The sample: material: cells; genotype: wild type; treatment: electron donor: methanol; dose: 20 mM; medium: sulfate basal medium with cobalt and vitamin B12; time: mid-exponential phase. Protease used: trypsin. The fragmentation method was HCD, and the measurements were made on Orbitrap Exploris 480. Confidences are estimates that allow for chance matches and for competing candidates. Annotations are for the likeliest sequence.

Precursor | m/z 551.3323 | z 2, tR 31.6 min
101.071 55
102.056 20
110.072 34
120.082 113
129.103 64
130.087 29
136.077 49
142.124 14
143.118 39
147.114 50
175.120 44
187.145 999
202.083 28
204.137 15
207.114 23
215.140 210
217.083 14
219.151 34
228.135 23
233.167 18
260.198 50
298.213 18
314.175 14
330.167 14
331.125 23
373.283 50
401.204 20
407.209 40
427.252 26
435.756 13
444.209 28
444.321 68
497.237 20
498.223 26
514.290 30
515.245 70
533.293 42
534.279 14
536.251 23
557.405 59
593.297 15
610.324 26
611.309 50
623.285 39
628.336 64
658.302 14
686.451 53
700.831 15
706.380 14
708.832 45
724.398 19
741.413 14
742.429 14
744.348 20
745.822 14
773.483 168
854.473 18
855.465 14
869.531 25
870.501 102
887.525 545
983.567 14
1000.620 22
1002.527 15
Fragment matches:
147.114 y1 +K
260.198 y2 +L
373.283 y3 +L
444.321 y4 +A
557.405 y5 +L
686.451 y6 +E
773.483 y7 +S
887.525 y8 +N
215.140 b2 +TL
129.103 y1-H2O
130.087 y1-NH3
870.501 y8-NH3
435.756 y8-NH3++
187.145 a2
202.083 internal NS
217.083 internal SE
228.135 internal LN
298.213 internal LAL
314.175 internal ELA
330.167 internal SEL
331.125 internal NSE
401.204 internal SELA
444.209 internal LNSE
102.056 imm E
Best candidate: TLNSELALLK
Estimated confidence: near certain
Mass error: +5.4 ppm
Share of listed intensity explained: 69%
Bond coverage: 8 of 9
From protein: Sensory/regulatory protein RpfC (C3Y92_01435, A0A4V0YQE0)
Residues whose order the peaks leave open: T1-L2